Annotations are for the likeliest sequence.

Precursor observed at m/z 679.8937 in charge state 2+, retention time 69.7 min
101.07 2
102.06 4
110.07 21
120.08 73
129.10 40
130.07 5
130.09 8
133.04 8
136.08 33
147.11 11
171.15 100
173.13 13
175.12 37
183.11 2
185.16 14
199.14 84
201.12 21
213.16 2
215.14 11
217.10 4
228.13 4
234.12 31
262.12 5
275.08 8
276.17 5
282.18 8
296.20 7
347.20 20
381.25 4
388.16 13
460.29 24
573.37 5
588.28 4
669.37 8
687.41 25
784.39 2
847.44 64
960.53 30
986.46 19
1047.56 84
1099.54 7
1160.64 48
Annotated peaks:
y1	175.12
y2	276.17
y3	347.20
y4	460.29
y5	573.37
y6	687.41
y7	847.44
y8	960.53
y9	1047.56
y10	1160.64
b2	199.14
b4-H2O	381.25
a2	171.15
IS-CO internal	173.13
IS-H2O internal	183.11
VI-CO internal	185.16
IS internal	201.12
VI internal	213.16
NI internal	228.13
C(cam)N internal	275.08
LC(cam)N internal	388.16
imm C(cam)	133.04
Hits:
  VVISLC(cam)NIIATR (0.99)
PTMs: carbamidomethylation on C6
Theoretical neutral mass: 1357.7752 Da
Share of listed intensity explained: 67%
Cleavages seen: 10 of 11
From protein: Hexokinase-1 (HXK1, Q42525)
Organism: Arabidopsis thaliana
Observed mass: 1357.773 Da
Order not fixed by the main ion series: none

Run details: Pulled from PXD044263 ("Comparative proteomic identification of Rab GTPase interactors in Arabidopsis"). Organism of origin: Arabidopsis thaliana. Experimental condition: strain: Col-0; material: roots; treatment: naphthyl acetic acid; dose: 5 µM; time: 3 days after treatment (17 days growth); medium: 0.3x Murashige and Skoog, 1% sucrose, liquid; extract: anti-GFP co-immunoprecipitation of crosslinked microsomes. The peptides result from digestion with trypsin. Source instrument: Q Exactive.